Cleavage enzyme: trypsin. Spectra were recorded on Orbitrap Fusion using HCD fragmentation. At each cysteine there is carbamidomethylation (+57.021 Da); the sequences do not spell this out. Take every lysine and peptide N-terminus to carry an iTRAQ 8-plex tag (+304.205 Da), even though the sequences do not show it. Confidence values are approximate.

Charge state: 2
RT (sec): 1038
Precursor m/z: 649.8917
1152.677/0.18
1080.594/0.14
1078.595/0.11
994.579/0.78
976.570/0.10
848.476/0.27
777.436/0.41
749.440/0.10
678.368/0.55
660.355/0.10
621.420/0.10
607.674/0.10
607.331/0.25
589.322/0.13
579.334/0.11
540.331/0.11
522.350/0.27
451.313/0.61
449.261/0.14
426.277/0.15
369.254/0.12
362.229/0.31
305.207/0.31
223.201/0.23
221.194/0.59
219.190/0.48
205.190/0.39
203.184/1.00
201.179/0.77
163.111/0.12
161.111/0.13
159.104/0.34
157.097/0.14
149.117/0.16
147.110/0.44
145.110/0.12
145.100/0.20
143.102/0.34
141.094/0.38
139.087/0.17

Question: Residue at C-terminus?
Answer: It is lysine (K).

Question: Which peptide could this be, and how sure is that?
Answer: GSGTAVAK
Estimated confidence: 0.99

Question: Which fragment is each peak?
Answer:
mz,ion
451.313,y1
522.350,y2
621.420,y3
362.229,b1
449.261,b2
607.331,b4
678.368,b5
777.436,b6
848.476,b7
589.322,b4-H2O
660.355,b5-H2O
579.334,a4
749.440,a6

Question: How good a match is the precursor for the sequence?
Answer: The deviation from the calculated m/z of 649.8980 is -9.8 ppm.

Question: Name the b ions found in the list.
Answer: b1, b2, b4, b5, b6 and b7.

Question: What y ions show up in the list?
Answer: y1, y2 and y3.